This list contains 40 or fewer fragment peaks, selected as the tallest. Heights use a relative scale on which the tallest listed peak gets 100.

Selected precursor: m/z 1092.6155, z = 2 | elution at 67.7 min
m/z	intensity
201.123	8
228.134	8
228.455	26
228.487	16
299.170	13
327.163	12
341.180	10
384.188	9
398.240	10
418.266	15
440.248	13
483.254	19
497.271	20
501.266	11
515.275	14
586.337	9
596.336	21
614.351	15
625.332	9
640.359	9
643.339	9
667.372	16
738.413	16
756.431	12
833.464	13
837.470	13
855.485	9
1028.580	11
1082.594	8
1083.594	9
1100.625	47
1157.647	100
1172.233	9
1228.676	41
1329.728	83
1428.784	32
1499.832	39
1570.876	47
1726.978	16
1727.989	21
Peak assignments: y4 = 418.266; y8 = 833.464; y11 +PGL = 1100.625; y12 +G = 1157.647; y13 +A = 1228.676; y14 +T = 1329.728; y15 +V = 1428.784; y16 +A = 1499.832; y17 +A = 1570.876; y19 +GV = 1726.978; b2 +LS = 201.123; b6 = 515.275; b7 +V = 614.351; b9 +AA = 756.431; b10 +V = 855.485; y11-H2O = 1082.594; b4-H2O = 341.180; b5-H2O = 440.248; b6-H2O = 497.271; b7-H2O = 596.336; b8-H2O = 667.372; b9-H2O = 738.413; b10-H2O = 837.470; precursor-H2O²⁺ = 1083.594; internal GVA = 228.134; internal GVAA = 299.170; internal TAGP = 327.163; internal PGLTN = 483.254; y19 isotope = 1727.989
Best match: LSGTVGVAAVTAGPGLTNTVTAVK [firm]
Modified residues: none; Molecular formula: C95H166N26O32; Calculated mass: 2183.2161 Da; Error: +0.1 ppm; Intensity explained: 84%; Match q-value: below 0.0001; Protein: 2-hydroxyacyl-CoA lyase 2 (ILVBL, A1L0T0); Precursor neutral mass: 2183.216 Da

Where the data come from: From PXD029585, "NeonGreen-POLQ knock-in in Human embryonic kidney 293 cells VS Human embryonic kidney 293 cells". The sample was obtained from Homo sapiens. Proteins were subjected to digestion with trypsin. The measurements used Orbitrap Exploris 480 as the mass spectrometer and HCD for fragmentation.